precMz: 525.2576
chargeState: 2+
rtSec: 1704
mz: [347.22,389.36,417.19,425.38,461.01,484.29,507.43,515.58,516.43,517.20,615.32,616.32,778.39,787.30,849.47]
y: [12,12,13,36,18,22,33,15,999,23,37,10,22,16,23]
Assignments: 347.22: y3, 484.29: y4, 615.32: y5, 778.39: y6, 849.47: y7, 425.38: y7^2, 417.19: b4-18, 516.43: p-18^2, 616.32: y5 isotope
Candidate: EAAYMHSIK
Confidence in the match: very strong
Modifications: none
Chemical formula: C46H72N12O14S
Calculated monoisotopic mass: 1048.5012 Da
Bonds covered: 5 of 8
Observed mass: 1048.501 Da

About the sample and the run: The biological source of the sample is Clostridioides difficile 630. Cytosolic protein from sonicated cells, 14N sample mixed 1:1 with 15N heavy standard, SDS-PAGE with 10 gel slices, in-gel trypsin digestion, iRT peptides; nanoLC C18 80 min gradient, LTQ Orbitrap Velos Pro, top-20 DDA. The sample: strain: 630Δerm; material: cells; extract: cytosolic protein fraction; medium: brain heart infusion (BHI) complex medium; time: late exponential phase; internal standard: 15N-labelled cells grown on 15N-CDCM. The protease here was trypsin. Fragmentation: CID; instrument: LTQ Orbitrap Velos. Fragment m/z values are accurate only to about 0.5.